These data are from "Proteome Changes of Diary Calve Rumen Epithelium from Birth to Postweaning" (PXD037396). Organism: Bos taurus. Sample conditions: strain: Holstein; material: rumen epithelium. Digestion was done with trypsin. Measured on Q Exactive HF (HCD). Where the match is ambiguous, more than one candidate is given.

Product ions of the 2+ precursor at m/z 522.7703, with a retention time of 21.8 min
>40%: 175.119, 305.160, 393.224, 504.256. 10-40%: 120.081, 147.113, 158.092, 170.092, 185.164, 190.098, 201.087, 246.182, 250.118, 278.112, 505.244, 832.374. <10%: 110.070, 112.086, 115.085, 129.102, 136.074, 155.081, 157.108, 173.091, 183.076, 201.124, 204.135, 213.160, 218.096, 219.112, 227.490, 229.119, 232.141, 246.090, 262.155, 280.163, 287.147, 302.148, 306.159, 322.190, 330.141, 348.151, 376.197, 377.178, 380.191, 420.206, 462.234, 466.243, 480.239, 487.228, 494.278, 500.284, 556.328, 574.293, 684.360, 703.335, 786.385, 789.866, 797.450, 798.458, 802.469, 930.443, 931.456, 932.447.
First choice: IVEEVQDGR, very strong
Modifications: none; Mass error: +1.3 ppm; Neutral mass: 1043.526 Da
Assigned peaks:
175.12: y1 +R
232.14: y2 +G
574.29: y5 +VQD
703.34: y6 +E
832.37: y7 +E
931.46: y8 +V
213.16: b2 +IV
157.11: y1-H2O
158.09: y1-NH3
330.14: y3-NH3
185.16: a2
112.09: imm. R-NH3